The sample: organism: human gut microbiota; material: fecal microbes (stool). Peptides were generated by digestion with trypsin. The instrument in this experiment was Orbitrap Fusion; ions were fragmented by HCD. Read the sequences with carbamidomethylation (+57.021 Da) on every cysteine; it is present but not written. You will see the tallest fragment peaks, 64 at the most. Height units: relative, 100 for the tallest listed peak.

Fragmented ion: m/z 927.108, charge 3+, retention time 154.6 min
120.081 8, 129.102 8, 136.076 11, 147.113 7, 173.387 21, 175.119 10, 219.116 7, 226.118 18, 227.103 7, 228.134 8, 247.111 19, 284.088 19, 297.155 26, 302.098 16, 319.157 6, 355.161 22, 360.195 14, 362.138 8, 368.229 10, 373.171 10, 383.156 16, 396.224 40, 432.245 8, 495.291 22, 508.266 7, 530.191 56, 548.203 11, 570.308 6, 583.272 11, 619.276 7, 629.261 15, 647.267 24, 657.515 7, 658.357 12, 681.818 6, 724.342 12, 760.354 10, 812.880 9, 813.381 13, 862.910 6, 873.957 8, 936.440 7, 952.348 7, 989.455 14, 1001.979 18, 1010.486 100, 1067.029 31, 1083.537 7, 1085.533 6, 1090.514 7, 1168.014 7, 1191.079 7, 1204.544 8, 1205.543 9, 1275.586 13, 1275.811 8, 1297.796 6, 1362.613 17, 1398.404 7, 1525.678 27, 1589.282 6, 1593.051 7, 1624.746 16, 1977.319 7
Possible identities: {"EGDVM[+15.9949]VIPAGAVVYSANTHQSEWFR": "firm"}
PTMs: oxidation on M5; Monoisotopic mass: 2778.3072 Da; Matched intensity: 76%; Bond coverage: 15 of 24; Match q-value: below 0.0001; Measured neutral mass: 2778.302 Da; Order taken from the database: E1-D3, V4-M5, P8-V12, H19-Q20, W23-F24
Fragment ions:
mz,ion
120.081,imm. F
136.076,imm. Y
175.119,y1
219.116,VM[+15.9949]-28 internal
226.118,PAG internal
228.134,GAV internal
247.111,VM[+15.9949] internal
284.088,b3-18
297.155,PAGA internal
302.098,b3
319.157,y4^2
360.195,M[+15.9949]VI internal
362.138,DVM[+15.9949] internal
383.156,b4-18
396.224,PAGAV internal
495.291,PAGAVV internal
508.266,y3
530.191,b5-18
548.203,b5
583.272,b6-64
619.276,a6
629.261,b6-18
647.267,b6
681.818,y11^2
724.342,y5
760.354,b7
812.880,y13^2
813.381,y13^2 iso1
989.455,y7
1001.979,y18-17^2
1010.486,y18^2
1067.029,y19^2
1090.514,y8
1204.544,y9
1205.543,y9 iso1
1275.586,y10
1362.613,y11
1525.678,y12
1624.746,y13